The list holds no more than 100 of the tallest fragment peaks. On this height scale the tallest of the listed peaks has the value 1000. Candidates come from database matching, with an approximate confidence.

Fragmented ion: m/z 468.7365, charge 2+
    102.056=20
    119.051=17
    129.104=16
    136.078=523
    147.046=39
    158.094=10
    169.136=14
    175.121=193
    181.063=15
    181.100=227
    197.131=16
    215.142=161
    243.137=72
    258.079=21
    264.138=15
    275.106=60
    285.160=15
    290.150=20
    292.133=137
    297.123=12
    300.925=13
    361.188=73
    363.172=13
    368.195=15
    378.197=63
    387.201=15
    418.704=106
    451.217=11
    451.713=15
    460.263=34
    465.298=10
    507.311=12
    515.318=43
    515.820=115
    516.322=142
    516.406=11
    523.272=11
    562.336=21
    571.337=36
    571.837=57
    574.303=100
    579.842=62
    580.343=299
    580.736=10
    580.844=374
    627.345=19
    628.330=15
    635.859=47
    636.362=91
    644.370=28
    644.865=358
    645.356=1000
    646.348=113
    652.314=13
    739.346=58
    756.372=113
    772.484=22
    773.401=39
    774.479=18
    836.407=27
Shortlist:
1) YQANVADR: confident
Chemical formula: C39H61N13O14
Mass error: +13.2 ppm
Matched intensity: 27%
Backbone bonds with an ion: 7 of 7
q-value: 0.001
Source protein: Transketolase (tkt, A0A1D2K664)
Location: 295-302
Protein's organism: Brochothrix thermosphacta
Measured neutral mass: 935.458 Da
Order taken from the database: none
Fragment ions: {"175.121": "y_1", "290.150": "y_2", "361.188": "y_3", "460.263": "y_4", "574.303": "y_5", "773.401": "y_7", "387.201": "y_7^2", "292.133": "b_2", "363.172": "b_3", "158.094": "y_1-NH3", "756.372": "y_7-NH3", "378.197": "y_7-H2O^2", "275.106": "b_2-NH3", "264.138": "a_2", "285.160": "int(ANV)", "136.078": "imm. Y"}
Apparently also in the isolation window: VPSEQGYR (2+, m/z 468.24): b_2 197.131, y_4 523.272, y_5 652.314, y_6 739.346, y_7 836.407

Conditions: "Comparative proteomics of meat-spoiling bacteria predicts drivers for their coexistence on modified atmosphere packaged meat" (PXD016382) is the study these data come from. Sample details: material: bacterial cells; medium: meat simulation medium; time: exponential growth phase. Digestion enzyme: trypsin. The peptide ions were fragmented by HCD; the mass spectrometer was Q Exactive HF-X.